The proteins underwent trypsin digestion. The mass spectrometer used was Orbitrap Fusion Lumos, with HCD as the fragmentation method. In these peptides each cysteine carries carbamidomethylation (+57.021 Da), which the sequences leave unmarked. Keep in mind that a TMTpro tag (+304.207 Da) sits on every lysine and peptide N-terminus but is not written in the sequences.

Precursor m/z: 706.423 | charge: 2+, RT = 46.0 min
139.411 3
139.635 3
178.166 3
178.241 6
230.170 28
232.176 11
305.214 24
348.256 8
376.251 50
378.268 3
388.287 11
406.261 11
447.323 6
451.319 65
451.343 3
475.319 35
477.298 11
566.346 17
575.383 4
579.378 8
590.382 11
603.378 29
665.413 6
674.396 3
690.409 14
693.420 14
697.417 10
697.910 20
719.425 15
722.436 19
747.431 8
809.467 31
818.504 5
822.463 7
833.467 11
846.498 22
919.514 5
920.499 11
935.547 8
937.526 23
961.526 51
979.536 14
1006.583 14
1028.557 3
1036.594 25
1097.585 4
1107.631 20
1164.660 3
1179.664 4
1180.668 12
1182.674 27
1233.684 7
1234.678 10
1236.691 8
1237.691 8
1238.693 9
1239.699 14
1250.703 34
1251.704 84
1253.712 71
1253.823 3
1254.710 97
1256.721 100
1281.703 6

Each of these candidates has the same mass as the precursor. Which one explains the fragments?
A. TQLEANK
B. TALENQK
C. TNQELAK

B, sequence TALENQK.

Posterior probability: 99%
Labelled peaks: 451.32: y1, 961.53: b6, 305.21: cleaved tag, 697.91: precursor-NH3 2+, 719.43: b4, 1006.58: y6, 693.42: y3, 477.30: b2, 406.26: b1, 590.38: b3, 833.47: b5, 697.42: precursor-H2O 2+, 579.38: y2, 935.55: y5, 822.46: y4, 378.27: a1